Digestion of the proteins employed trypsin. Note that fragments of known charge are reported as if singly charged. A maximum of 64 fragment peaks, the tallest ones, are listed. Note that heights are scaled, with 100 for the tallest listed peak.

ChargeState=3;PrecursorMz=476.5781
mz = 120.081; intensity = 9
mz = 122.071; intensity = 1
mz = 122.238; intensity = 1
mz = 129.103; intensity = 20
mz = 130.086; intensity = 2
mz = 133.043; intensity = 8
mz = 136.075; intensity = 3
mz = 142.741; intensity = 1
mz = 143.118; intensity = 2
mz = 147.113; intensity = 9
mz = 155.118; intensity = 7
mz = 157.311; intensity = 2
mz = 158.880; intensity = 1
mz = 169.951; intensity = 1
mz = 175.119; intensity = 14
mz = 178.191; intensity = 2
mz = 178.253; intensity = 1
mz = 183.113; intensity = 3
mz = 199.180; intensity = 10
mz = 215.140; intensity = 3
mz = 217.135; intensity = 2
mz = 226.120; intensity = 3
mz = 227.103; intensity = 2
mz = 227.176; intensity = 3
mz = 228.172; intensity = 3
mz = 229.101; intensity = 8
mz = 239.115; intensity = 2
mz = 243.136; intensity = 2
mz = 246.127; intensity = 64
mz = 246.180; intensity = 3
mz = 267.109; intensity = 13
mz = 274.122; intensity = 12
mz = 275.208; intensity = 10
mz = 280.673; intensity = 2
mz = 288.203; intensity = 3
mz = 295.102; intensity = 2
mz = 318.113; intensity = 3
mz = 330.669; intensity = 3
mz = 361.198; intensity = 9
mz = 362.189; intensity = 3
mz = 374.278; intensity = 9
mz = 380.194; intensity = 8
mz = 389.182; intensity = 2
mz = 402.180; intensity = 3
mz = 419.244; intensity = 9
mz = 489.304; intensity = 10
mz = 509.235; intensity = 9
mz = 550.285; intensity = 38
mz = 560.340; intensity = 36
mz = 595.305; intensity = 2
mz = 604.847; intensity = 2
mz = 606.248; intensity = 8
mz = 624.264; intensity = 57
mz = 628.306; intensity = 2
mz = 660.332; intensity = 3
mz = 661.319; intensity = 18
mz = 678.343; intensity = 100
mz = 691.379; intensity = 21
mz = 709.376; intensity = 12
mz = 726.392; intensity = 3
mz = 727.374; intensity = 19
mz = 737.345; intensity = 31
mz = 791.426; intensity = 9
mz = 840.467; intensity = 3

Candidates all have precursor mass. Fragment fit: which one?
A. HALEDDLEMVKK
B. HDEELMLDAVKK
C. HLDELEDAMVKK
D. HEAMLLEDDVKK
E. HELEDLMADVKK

Option E: HELEDLMADVKK. The matched b and y ions number 4 for A, 6 for B, 5 for C, 5 for D and 12 for E.

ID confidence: 99%
Identified fragments:
ion	m/z
y1	147.113
y2	275.208
y3	374.278
y4	489.304
y5	560.340
y5^2	280.673
y6	691.379
b2	267.109
b3	380.194
b4	509.235
b5	624.264
b6	737.345
y1-H2O	129.103
y1-NH3	130.086
b5-H2O	606.248
a2	239.115
int MAD	318.113